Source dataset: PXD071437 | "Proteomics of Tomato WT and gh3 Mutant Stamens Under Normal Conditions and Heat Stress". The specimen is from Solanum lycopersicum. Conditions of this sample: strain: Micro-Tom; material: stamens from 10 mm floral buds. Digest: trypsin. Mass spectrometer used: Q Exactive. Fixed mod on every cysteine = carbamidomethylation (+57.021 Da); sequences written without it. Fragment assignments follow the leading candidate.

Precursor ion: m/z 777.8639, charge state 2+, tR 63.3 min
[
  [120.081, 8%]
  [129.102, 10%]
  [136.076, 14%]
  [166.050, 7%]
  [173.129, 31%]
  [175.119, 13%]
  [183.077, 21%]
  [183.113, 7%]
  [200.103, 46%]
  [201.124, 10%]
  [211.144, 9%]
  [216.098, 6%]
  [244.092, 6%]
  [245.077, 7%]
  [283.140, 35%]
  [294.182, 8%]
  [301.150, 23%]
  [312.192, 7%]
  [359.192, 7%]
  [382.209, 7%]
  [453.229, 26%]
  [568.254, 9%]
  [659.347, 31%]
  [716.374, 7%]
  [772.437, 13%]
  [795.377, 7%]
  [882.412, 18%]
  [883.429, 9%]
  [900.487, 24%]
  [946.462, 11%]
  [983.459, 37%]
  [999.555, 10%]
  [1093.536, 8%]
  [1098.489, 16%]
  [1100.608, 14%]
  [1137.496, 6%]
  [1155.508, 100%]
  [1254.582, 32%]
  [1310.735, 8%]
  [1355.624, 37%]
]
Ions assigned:
175.12,y1 +R
453.23,y3 +FM
568.25,y4 +D
795.38,y6 +NL
882.41,y7 +S
983.46,y8 +T
1098.49,y9 +D
1155.51,y10 +G
1254.58,y11 +V
1355.62,y12 +T
200.10,b2 +AQ
301.15,b3 +T
1137.50,y10-H2O
183.08,b2-NH3
283.14,b3-H2O
382.21,b4-H2O
173.13,TV-CO internal
183.11,TV-H2O internal
201.12,TV internal
120.08,immonium F
Sequence: AQTVGDTSNLDFMR 99%
Mods: none
Molecular formula: C64H103N19O24S
Calculated monoisotopic mass: 1553.7144 Da
Explained intensity: 69%
Cleavages seen: 10 of 13
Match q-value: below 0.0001
From protein: Histidine kinase/HSP90-like ATPase domain-containing protein (LOC101254814, A0A3Q7HA43)
Residues: 676-689
Taxon: Solanum lycopersicum
Order not shown by the fragments: A1-Q2, N9-L10, F12-M13
Likely also present: NEPLTVQLPGTQTR (2+, m/z 777.42): b2 244.09, y6 659.35, y8 900.49, y9 999.56, y10 1100.61, y12 1310.74